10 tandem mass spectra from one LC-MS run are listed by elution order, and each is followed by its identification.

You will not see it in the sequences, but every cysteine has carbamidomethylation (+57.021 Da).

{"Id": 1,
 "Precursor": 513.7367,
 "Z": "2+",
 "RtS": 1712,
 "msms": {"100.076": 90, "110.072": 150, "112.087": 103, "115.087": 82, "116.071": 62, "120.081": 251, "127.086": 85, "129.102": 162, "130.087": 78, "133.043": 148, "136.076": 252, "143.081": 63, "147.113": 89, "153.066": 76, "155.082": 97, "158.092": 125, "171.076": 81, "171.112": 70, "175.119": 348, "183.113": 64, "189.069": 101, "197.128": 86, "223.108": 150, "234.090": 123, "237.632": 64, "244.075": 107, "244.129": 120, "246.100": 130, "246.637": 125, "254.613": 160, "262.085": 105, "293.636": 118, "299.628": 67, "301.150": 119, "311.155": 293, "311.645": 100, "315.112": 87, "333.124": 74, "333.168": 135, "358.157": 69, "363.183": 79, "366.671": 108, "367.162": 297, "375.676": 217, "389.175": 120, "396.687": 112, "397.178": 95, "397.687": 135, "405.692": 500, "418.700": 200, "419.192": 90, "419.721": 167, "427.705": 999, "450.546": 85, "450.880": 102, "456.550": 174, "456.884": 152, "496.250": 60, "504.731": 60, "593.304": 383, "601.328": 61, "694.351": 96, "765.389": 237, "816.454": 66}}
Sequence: CTATPTGYR, 99%
Modifications: only the fixed ones
Calculated mass: 1025.4600 Da
Precursor mass error: -1.2 ppm
Measured neutral mass: 1025.459 Da
Labelled peaks:
imm(R-17): 112.087
a1: 133.043
imm(Y): 136.076
y1-17: 158.092
y1: 175.119
a2: 234.090
b2-18: 244.075
b2: 262.085
b3-18: 315.112
b3: 333.124
int(PTGY): 419.192
y4: 496.250
prec-18^2: 504.731
y5: 593.304
y6: 694.351
y7: 765.389

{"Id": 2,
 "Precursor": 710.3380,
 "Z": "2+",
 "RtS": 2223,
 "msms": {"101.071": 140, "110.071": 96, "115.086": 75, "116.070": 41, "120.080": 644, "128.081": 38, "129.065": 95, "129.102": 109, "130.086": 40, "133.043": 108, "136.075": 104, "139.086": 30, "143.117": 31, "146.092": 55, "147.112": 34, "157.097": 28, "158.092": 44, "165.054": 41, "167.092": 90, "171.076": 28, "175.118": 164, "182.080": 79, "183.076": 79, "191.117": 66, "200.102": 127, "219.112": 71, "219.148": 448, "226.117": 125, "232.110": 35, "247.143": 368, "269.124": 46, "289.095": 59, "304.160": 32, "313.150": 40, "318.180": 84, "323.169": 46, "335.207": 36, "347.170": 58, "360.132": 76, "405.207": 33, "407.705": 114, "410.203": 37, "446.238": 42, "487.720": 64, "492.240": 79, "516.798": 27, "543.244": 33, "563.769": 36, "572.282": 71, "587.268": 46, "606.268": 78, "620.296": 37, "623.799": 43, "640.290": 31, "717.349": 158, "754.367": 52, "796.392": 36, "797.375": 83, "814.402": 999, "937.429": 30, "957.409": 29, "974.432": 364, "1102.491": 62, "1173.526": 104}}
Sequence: VFAQCPPQSTER, 99%
Modifications: only the fixed ones
Calculated mass: 1418.6612 Da
Precursor mass error: +0.1 ppm
Measured neutral mass: 1418.661 Da
Labelled peaks:
imm(Q): 101.071
imm(F): 120.080
imm(C(cam)): 133.043
y1-17: 158.092
y1: 175.118
int(FA-28): 191.117
int(AQ): 200.102
int(FA): 219.112
a2: 219.148
int(PQ): 226.117
b2: 247.143
int(QC): 289.095
y2: 304.160
int(PQS): 313.150
b3: 318.180
int(PPQ): 323.169
int(FAQ): 347.170
int(AQC): 360.132
y3: 405.207
y7^2: 407.705
int(PPQS): 410.203
b4: 446.238
y8^2: 487.720
y4: 492.240
y10^2: 587.268
b5: 606.268
y5: 620.296
int(PPQSTE): 640.290
y6: 717.349
y7-18: 796.392
y7-17: 797.375
y7: 814.402
y8-17: 957.409
y8: 974.432
y9: 1102.491
y10: 1173.526

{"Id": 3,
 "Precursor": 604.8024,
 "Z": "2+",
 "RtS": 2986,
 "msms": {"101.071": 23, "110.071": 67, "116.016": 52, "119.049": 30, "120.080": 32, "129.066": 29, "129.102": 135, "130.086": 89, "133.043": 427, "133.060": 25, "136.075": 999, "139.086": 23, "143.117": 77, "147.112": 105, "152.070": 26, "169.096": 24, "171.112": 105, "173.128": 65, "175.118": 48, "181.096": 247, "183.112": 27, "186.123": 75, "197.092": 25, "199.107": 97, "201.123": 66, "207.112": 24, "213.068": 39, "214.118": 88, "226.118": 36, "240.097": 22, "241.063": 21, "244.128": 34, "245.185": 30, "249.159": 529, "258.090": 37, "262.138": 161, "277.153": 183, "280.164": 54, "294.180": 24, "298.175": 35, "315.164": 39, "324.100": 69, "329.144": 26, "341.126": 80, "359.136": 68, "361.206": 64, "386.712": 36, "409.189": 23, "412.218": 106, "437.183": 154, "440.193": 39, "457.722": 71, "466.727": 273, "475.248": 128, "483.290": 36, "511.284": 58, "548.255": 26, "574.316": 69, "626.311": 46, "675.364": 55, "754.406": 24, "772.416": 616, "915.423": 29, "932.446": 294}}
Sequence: LYCPTVNVDK, 99%
Modifications: only the fixed ones
Calculated mass: 1207.5907 Da
Precursor mass error: -0.4 ppm
Measured neutral mass: 1207.590 Da
Labelled peaks:
y1-18: 129.102
y1-17: 130.086
imm(C(cam)): 133.043
imm(Y): 136.075
y1: 147.112
int(PT-28): 171.112
int(TV-28): 173.128
int(PT-18): 181.096
int(TV-18): 183.112
int(VN-28): 186.123
int(PT): 199.107
int(TV): 201.123
int(VN): 214.118
y2-18: 244.128
a2: 249.159
int(CP): 258.090
y2: 262.138
b2: 277.153
int(PTV-18): 280.164
int(PTV): 298.175
int(TVN): 315.164
int(YC): 324.100
int(NVD): 329.144
int(CPT-18): 341.126
int(CPT): 359.136
y3: 361.206
y7^2: 386.712
a3: 409.189
int(PTVN): 412.218
b3: 437.183
y8-18^2: 457.722
y8^2: 466.727
y4: 475.248
int(PTVNV): 511.284
y9^2: 548.255
y5: 574.316
int(PTVNVD): 626.311
y6: 675.364
y7-18: 754.406
y7: 772.416
y8-17: 915.423
y8: 932.446

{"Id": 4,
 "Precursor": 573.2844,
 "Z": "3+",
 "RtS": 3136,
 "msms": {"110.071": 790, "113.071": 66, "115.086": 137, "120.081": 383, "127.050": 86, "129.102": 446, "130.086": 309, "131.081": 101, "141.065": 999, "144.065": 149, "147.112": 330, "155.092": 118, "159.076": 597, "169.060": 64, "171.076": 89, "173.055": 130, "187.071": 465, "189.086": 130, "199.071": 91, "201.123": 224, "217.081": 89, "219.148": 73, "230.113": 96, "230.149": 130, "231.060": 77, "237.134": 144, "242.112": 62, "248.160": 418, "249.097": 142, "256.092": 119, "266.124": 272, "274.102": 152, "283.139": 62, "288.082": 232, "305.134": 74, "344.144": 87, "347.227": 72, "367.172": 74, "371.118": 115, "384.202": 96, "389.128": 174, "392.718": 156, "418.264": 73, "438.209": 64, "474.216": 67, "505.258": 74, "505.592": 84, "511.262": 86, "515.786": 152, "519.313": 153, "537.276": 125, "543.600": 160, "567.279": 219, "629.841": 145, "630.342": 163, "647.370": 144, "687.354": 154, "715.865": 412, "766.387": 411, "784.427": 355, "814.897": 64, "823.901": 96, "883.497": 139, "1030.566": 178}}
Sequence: ADTGDDIFVHQTAVTK, 99%
Modifications: none
Calculated mass: 1716.8319 Da
Precursor mass error: -0.3 ppm
Measured neutral mass: 1716.831 Da
Labelled peaks:
imm(H): 110.071
imm(F): 120.081
y1-18: 129.102
y1-17: 130.086
y1: 147.112
a2: 159.076
b2-18: 169.060
int(GD): 173.055
b2: 187.071
int(DT-28): 189.086
int(DT-18): 199.071
y4-17^2: 201.123
int(DT): 217.081
int(QT): 230.113
y2-18: 230.149
int(DD): 231.060
int(VH): 237.134
y2: 248.160
int(DTG-18): 256.092
int(HQ): 266.124
int(DTG): 274.102
int(GDD): 288.082
int(DDI): 344.144
y3: 347.227
int(HQT): 367.172
y7-17^2: 384.202
int(DTGD): 389.128
y7^2: 392.718
y4: 418.264
int(HQTA): 438.209
y14^3: 511.262
y9^2: 515.786
y5: 519.313
prec-18^3: 567.279
y11^2: 629.841
y6-17: 630.342
y6: 647.370
y12^2: 687.354
y13^2: 715.865
y14^2: 766.387
y7: 784.427
y15-18^2: 814.897
y15^2: 823.901
y8: 883.497
y9: 1030.566

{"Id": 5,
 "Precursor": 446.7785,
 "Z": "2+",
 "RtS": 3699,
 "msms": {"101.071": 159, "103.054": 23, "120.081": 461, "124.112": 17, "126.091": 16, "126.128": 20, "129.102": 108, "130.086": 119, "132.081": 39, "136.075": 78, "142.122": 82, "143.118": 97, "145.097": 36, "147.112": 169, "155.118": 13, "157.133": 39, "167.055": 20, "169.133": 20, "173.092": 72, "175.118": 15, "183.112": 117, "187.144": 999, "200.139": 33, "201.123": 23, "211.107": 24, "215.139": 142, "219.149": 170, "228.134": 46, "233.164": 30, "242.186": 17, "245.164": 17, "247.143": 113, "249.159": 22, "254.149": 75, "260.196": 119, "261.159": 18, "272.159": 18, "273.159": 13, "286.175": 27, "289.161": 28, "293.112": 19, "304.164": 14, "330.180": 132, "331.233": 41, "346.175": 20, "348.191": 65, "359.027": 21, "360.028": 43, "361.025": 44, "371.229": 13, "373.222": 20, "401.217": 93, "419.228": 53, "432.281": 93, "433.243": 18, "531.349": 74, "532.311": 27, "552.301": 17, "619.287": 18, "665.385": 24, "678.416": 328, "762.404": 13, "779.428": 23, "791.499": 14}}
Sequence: TLFVTAIK, 99%
Modifications: none
Calculated mass: 891.5430 Da
Precursor mass error: -0.6 ppm
Measured neutral mass: 891.542 Da
Labelled peaks:
imm(F): 120.081
y1-18: 129.102
y1-17: 130.086
int(TA-28): 145.097
y1: 147.112
int(TA): 173.092
int(VT-18): 183.112
a2: 187.144
int(VT): 201.123
b2: 215.139
int(FV-28): 219.149
int(LF-28): 233.164
y2-18: 242.186
int(FV): 247.143
int(VTA-18): 254.149
y2: 260.196
int(LF): 261.159
int(VTA): 272.159
int(TAI): 286.175
int(FVT-18): 330.180
y3: 331.233
int(FVT): 348.191
int(FVTA): 419.228
y4: 432.281
y5: 531.349
y6: 678.416
y7: 791.499

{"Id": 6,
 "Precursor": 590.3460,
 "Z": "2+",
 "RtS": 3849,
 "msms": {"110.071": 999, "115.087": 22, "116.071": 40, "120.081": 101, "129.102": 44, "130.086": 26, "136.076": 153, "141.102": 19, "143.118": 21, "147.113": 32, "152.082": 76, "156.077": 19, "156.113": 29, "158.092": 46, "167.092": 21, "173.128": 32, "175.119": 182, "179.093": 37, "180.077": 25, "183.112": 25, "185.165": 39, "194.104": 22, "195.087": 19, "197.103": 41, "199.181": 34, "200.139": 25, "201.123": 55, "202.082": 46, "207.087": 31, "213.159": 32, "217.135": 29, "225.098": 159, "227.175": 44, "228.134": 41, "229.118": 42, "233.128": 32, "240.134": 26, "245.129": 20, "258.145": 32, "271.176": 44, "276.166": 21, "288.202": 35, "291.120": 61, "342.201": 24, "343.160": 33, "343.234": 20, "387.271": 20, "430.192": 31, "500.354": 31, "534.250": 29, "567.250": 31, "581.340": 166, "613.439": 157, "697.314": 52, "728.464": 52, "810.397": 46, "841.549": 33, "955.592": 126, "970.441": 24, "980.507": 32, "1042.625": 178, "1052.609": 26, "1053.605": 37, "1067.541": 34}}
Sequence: HSNLDILVIR, 99%
Modifications: none
Calculated mass: 1178.6772 Da
Precursor mass error: +0.2 ppm
Measured neutral mass: 1178.677 Da
Labelled peaks:
imm(H): 110.071
y1-17: 158.092
y1: 175.119
int(LV-28): 185.165
a2: 197.103
int(IL-28): 199.181
int(NL-28): 200.139
int(LD-28): 201.123
int(SN): 202.082
b2-18: 207.087
int(LV): 213.159
b2: 225.098
int(IL): 227.175
int(NL): 228.134
int(LD): 229.118
y2-17: 271.176
y2: 288.202
int(LDI): 342.201
int(NLD): 343.160
y3: 387.271
int(SNLD): 430.192
y4: 500.354
b5: 567.250
prec-18^2: 581.340
y5: 613.439
y6: 728.464
y7: 841.549
y8: 955.592
y9: 1042.625

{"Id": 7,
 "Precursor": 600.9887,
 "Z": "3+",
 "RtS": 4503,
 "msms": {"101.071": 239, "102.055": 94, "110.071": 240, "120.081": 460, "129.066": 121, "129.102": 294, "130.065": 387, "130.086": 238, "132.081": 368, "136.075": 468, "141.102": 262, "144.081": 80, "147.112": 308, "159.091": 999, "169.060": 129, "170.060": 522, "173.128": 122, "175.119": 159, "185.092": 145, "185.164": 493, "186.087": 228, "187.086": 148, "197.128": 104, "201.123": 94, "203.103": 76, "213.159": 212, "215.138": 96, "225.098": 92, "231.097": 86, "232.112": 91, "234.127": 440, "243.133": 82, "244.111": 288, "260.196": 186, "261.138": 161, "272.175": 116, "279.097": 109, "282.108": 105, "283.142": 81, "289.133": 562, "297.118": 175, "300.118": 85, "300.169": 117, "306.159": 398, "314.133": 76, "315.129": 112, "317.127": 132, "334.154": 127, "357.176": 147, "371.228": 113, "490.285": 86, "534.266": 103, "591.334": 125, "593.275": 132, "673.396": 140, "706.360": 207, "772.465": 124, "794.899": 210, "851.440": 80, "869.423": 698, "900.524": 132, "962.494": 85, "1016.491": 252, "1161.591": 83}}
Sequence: VLEGQIAQTVLDHSYK, 90%
Modifications: none
Calculated mass: 1799.9418 Da
Precursor mass error: +1.4 ppm
Measured neutral mass: 1799.944 Da
Labelled peaks:
imm(Q): 101.071
imm(E): 102.055
imm(H): 110.071
y1-18: 129.102
y1-17: 130.086
imm(Y): 136.075
y1: 147.112
a2: 185.164
b2: 213.159
y4: 534.266
y14^2: 794.899
y15^2: 851.440
y8: 962.494
y10: 1161.591
Likely also present: WFYDTTELK [z=2] - y2 260.196, b2 334.154, y4 490.285, y5 591.334, y6 706.360, y7 869.423, y8 1016.491

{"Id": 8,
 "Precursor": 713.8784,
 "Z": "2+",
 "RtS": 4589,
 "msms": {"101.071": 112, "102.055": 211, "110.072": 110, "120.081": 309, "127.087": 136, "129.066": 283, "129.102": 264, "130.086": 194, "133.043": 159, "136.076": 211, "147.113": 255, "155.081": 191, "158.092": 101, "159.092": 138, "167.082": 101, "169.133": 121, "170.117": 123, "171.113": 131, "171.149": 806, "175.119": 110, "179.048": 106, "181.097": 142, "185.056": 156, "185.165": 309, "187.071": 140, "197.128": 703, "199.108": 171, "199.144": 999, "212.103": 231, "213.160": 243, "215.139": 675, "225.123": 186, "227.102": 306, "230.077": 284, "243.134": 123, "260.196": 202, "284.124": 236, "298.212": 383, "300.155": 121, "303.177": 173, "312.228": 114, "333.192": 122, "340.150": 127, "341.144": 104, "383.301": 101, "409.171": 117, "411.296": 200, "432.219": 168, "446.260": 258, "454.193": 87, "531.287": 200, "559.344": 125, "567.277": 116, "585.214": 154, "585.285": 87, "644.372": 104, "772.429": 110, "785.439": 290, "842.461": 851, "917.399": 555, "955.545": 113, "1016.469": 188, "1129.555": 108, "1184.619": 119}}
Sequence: EIDNLGPEIGELK, 99%
Modifications: none
Calculated mass: 1425.7351 Da
Precursor mass error: +5.0 ppm
Measured neutral mass: 1425.742 Da
Labelled peaks:
a1: 102.055
y1-18: 129.102
y1-17: 130.086
y1: 147.113
a2: 215.139
b2-18: 225.123
b2: 243.134
y2: 260.196
int(GPE): 284.124
int(EIG): 300.155
b3-18: 340.150
y4: 446.260
b4-18: 454.193
y5: 559.344
b5-18: 567.277
b5: 585.285
y7: 785.439
y8: 842.461
y9: 955.545
y11: 1184.619
Likely also present: VVAPTISSPVCQEQLVEAGR [z=3] - y1 175.119, b2 199.144, y3 303.177, y4 432.219, y5 531.287, y6 644.372, y7 772.429

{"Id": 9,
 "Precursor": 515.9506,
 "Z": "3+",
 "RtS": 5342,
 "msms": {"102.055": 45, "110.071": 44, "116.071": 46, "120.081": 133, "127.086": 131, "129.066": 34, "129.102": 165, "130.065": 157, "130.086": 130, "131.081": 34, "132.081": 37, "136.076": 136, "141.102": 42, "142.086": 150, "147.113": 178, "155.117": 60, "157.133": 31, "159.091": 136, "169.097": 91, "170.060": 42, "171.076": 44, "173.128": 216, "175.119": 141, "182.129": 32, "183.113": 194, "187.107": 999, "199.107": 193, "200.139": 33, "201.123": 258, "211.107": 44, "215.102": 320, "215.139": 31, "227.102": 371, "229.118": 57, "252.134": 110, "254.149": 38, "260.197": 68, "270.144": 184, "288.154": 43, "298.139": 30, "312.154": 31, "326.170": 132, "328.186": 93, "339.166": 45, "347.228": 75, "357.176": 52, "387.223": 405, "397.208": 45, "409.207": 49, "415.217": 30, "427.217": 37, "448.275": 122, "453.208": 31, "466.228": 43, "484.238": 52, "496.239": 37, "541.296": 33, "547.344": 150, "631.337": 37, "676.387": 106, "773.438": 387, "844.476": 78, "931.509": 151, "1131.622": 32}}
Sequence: DVLSSISAPEVTSLK, 99%
Modifications: none
Calculated mass: 1544.8298 Da
Precursor mass error: +0.1 ppm
Measured neutral mass: 1544.830 Da
Labelled peaks:
imm(E): 102.055
y1-18: 129.102
y1-17: 130.086
int(AP-28): 141.102
y1: 147.113
int(AP): 169.097
int(LS-28): 173.128
int(LS-18): 183.113
a2: 187.107
int(PE-28): 199.107
int(LS): 201.123
int(EV-18): 211.107
b2: 215.102
int(PE): 227.102
int(EV): 229.118
y2: 260.197
int(LSS-18): 270.144
int(LSS): 288.154
int(APE): 298.139
int(PEV): 326.170
b3: 328.186
y3: 347.228
y7^2: 387.223
b4-18: 397.208
b4: 415.217
int(PEVT): 427.217
y4: 448.275
b5-18: 484.238
y5: 547.344
y6: 676.387
y7: 773.438
y8: 844.476
y9: 931.509
y11: 1131.622

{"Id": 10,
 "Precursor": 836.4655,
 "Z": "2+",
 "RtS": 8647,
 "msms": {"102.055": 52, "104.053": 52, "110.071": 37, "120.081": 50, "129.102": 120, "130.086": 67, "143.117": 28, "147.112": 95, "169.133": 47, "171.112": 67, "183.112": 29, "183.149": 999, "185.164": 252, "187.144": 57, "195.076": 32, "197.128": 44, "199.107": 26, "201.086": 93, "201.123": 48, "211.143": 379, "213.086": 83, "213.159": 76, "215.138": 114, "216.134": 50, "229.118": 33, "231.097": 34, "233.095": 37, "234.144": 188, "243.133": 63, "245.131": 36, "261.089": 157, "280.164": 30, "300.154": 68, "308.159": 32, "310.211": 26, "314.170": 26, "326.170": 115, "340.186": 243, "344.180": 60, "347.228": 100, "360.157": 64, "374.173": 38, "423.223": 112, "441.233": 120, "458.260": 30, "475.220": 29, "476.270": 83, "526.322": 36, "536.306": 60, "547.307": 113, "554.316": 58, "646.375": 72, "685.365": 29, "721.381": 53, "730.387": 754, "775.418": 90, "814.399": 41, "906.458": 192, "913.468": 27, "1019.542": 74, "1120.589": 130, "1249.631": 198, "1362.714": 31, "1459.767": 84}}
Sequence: LVPIETLMEVAELSK, 99%
Modifications: none
Calculated mass: 1670.9165 Da
Precursor mass error: -0.0 ppm
Measured neutral mass: 1670.916 Da
Labelled peaks:
imm(E): 102.055
imm(M): 104.053
y1-18: 129.102
y1-17: 130.086
int(VA-28): 143.117
y1: 147.112
int(VP-28): 169.133
int(VA): 171.112
int(LS-18): 183.112
int(PI-28): 183.149
a2: 185.164
int(TL-28): 187.144
int(VP): 197.128
int(AE): 201.086
int(LS): 201.123
int(PI): 211.143
int(ET-18): 213.086
b2: 213.159
int(TL): 215.138
y2-18: 216.134
int(EV): 229.118
int(ET): 231.097
int(ME-28): 233.095
y2: 234.144
int(IE): 243.133
int(LM): 245.131
int(ME): 261.089
int(EVA): 300.154
b3: 310.211
int(AEL): 314.170
int(IET-18): 326.170
int(PIE): 340.186
int(IET): 344.180
y3: 347.228
int(MEV): 360.157
int(LME): 374.173
int(PIET): 441.233
y4-18: 458.260
int(ETLM): 475.220
y4: 476.270
y5: 547.307
int(PIETL): 554.316
y6: 646.375
y13-18^2: 721.381
y13^2: 730.387
y7: 775.418
y8: 906.458
y9: 1019.542
y10: 1120.589
y11: 1249.631
y12: 1362.714
y13: 1459.767

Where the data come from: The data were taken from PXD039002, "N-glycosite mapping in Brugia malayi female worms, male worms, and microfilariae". The origin of the sample is Brugia malayi. Sample conditions: material: microfilariae; time: microfilariae; treatment: PNGase F deglycosylation in 18O water; extract: total tryptic peptides (no enrichment). Proteins were cut into peptides with trypsin. Acquired on Q Exactive with HCD.